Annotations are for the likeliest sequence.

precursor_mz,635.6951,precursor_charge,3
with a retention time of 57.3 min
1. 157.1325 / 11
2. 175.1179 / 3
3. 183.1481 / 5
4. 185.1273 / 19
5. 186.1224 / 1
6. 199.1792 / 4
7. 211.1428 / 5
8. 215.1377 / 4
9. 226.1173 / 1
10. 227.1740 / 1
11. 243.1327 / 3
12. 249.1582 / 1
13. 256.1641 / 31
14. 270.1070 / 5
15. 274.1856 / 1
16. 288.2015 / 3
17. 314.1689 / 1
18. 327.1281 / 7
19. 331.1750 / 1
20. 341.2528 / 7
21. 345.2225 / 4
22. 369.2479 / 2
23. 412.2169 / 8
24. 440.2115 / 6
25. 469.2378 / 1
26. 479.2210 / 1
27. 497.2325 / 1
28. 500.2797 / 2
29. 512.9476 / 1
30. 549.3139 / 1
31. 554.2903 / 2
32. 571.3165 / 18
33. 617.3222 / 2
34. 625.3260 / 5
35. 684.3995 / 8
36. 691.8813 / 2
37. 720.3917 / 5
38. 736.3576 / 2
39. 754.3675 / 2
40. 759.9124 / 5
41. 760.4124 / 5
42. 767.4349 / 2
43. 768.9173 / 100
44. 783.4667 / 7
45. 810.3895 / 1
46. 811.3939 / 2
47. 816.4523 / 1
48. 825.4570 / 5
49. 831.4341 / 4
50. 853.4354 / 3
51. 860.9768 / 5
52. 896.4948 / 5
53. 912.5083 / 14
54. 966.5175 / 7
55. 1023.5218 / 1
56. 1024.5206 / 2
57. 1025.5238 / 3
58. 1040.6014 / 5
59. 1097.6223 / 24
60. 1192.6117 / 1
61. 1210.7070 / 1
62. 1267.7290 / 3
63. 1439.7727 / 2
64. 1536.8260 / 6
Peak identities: {"a2": 157.1325, "y1": 175.1179, "int(IP-CO)": 183.1481, "b2": 185.1273, "int(GK)": 186.1224, "int(IP)": 211.1428, "b3": 256.1641, "int(PGD)": 270.1070, "y2": 288.2015, "int(PGDG)": 327.1281, "a4": 341.2528, "y3": 345.2225, "b4": 369.2479, "int(PGDGI)": 440.2115, "int(PGDGIG)": 497.2325, "y10++": 549.3139, "y5-NH3": 554.2903, "y5": 571.3165, "y6": 684.3995, "y13++": 691.8813, "y14++": 720.3917, "y15-H2O++": 759.9124, "y15-H2O++ isotope": 760.4124, "y15++": 768.9173, "y7": 783.4667, "y16-H2O++": 816.4523, "y16++": 825.4570, "y17++": 860.9768, "y18++": 896.4948, "y8": 912.5083, "y9": 1040.6014, "y10": 1097.6223, "y11": 1210.7070, "y12": 1267.7290, "y14": 1439.7727, "y15": 1536.8260}
Hits:
- IAAIPGDGIGKEVLPEGIR: 99%
Chemical formula: C85H145N23O26 | Mass error: -5.1 ppm | Cleavages seen: 17 of 18 | Measured neutral mass: 1904.063 Da

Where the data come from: The enzyme used for digestion was trypsin. Recorded with HCD fragmentation (instrument: Orbitrap Fusion Lumos).